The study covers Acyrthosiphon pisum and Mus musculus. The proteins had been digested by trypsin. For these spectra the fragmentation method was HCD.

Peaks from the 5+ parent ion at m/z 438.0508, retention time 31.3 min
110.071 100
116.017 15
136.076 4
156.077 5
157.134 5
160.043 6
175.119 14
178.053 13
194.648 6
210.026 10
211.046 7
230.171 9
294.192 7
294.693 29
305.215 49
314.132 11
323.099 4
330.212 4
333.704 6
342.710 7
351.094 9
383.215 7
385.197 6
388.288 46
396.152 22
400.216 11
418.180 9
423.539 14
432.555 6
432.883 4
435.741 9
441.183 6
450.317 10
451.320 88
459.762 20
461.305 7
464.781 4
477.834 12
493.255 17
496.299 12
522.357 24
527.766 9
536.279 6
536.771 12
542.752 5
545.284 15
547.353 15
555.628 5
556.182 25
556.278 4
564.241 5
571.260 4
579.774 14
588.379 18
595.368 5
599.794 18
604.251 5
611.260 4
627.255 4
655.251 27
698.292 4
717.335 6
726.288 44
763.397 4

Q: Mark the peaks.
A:
| m/z | ion |
|---|---|
| 451.32 | y1 +K[TMTpro] |
| 522.36 | y2 +A |
| 477.83 | y3++ +K[TMTpro] |
| 547.35 | b2 +NK[TMTpro] |
| 342.71 | b3++ +H |
| 435.74 | b5++ +GE |
| 493.26 | b6++ +D |
| 536.77 | b7++ +S |
| 555.63 | b9+++ +C[Carbamidomethyl]K[TMTpro] |
| 333.70 | b3-H2O++ |
| 527.77 | b7-H2O++ |
| 110.07 | immonium H |
| 305.22 | intact tag |

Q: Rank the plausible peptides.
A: NK[TMTpro]HGEDSC[Carbamidomethyl]K[TMTpro]AK[TMTpro]
Match probability: 99%

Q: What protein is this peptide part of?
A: Titin (Ttn, A2ASS6, Mus musculus), residues 33557 to 33567.

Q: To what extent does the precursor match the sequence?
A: The error is +3.7 ppm, given a calculated m/z of 438.0492.

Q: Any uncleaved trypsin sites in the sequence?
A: 2 found, after K2 and K9.